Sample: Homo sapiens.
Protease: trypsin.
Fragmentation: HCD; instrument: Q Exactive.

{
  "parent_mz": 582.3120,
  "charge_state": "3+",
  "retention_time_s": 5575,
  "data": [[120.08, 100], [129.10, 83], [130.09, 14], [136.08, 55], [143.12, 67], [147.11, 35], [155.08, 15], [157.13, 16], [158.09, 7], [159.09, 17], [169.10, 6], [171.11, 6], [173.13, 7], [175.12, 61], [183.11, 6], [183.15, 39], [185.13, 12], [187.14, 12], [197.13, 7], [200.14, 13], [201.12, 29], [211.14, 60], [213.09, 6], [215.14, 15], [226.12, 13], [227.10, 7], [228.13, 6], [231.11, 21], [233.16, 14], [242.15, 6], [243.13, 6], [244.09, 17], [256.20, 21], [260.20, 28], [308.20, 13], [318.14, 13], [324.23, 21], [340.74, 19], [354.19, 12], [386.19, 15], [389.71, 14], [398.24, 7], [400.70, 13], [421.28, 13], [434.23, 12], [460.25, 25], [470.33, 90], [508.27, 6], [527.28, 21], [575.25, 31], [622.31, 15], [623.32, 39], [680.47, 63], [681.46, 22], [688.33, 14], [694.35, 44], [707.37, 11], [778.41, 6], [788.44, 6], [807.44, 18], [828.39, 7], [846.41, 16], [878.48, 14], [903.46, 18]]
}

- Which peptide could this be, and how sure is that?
  1) (+57.02)-IINEPTAAAIAYGLDR	probable

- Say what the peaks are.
  immonium Y 136.08, a1+ 143.12, y1-NH3+ 158.09, b1+ 171.11, y1+ 175.12, a2+ 256.20, b3+ 398.24, y4+ 460.25, b4+ 527.28, y5+ 623.32, y6+ 694.35, b6-H2O+ 707.37, b7-H2O+ 778.41, y7+ 807.44, y8+ 878.48

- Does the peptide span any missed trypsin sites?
  Count: 0.

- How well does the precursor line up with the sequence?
  The theoretical m/z is 582.3125, which gives an error of -0.8 ppm.

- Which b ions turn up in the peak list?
  b1, b3 and b4.